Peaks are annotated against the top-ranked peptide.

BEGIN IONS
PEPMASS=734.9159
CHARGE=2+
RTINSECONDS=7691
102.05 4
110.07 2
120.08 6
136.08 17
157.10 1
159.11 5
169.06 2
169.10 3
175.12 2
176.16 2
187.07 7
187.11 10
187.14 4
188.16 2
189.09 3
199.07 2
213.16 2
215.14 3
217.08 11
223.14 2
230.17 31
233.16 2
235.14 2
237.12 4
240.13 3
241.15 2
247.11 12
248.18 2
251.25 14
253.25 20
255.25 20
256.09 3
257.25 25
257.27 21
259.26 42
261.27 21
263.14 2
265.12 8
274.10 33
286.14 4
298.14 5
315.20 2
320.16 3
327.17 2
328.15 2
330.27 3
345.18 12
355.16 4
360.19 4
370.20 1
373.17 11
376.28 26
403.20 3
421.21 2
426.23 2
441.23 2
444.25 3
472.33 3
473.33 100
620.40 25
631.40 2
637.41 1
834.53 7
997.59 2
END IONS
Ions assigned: y1 +K[TMT6plex] 376.28 | y2 +P 473.33 | y3 +F 620.40 | y5 +TL 834.53 | y6 +Y 997.59 | b2 +VS 187.11 | b4 +EG 373.17 | b2-H2O 169.10 | b3-H2O 298.14 | b4-H2O 355.16 | a2 159.11 | a4 345.18 | internal SEG-H2O 256.09 | internal SEG 274.10 | internal EGV 286.14 | internal GVY 320.16 | internal GVYT 421.21 | Imm-E 102.05 | Imm-F 120.08 | Imm-Y 136.08 | tag ion 230.17
Best candidate: VSEGVYTLFPK[TMT6plex] (prob. 99%)
Elemental formula: C67[13C]4H110N13[15N]O19; Intensity explained: 53%; Bond coverage: 7 of 10; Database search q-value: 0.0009; From protein: Uncharacterized protein (MGAL_10B015329, A0A8B6FEK6); Organism: Mytilus galloprovincialis; Observed mass: 1467.817 Da; Order not shown by the fragments: V1-S2, E3-G4, T7-L8

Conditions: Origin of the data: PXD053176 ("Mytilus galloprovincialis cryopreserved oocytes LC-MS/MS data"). The sample originates from Mytilus galloprovincialis. The proteins were cleaved with trypsin. Data acquired on LTQ Orbitrap Elite.